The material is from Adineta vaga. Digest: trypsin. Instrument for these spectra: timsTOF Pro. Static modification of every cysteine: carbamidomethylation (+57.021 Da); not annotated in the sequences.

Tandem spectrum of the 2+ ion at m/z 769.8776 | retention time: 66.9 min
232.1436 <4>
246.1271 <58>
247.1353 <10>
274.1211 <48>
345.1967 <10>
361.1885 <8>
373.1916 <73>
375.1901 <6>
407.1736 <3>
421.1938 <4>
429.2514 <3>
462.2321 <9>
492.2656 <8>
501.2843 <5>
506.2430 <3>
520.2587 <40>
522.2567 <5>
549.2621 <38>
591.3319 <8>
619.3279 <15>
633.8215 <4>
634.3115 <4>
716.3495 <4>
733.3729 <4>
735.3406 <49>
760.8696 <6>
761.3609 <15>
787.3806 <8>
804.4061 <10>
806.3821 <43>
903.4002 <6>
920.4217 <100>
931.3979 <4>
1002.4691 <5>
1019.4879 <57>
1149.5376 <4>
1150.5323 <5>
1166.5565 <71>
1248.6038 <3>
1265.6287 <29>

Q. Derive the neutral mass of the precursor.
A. 1537.741 Da, found by subtracting 1.00728 from the m/z and multiplying the difference by 2.

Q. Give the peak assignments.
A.
- 232.1436: y2 +GR
- 361.1885: y3 +E
- 462.2321: y4 +T
- 549.2621: y5 +S
- 735.3406: y6 +W
- 806.3821: y7 +A
- 920.4217: y8 +N
- 1019.4879: y9 +V
- 1166.5565: y10 +F
- 1265.6287: y11 +V
- 274.1211: b2 +CL
- 373.1916: b3 +V
- 520.2587: b4 +F
- 619.3279: b5 +V
- 733.3729: b6 +N
- 804.4061: b7 +A
- 903.4002: y8-NH3
- 1002.4691: y9-NH3
- 1149.5376: y10-NH3
- 1248.6038: y11-NH3
- 716.3495: b6-NH3
- 787.3806: b7-NH3
- 246.1271: a2
- 345.1967: a3
- 492.2656: a4
- 591.3319: a5
- 760.8696: prec-H2O^2+
- 761.3609: prec-NH3^2+
- 1150.5323: y10-NH3 M+1

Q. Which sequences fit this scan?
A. CLVFVNAWSTEGR
Chance of being right: 0.99

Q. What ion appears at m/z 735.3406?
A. The peak at m/z 735.3406 is y6: the last 6 residues (WSTEGR), charge 1+.

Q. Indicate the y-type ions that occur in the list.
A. y2, y3, y4, y5, y6, y7, y8, y9, y10 and y11.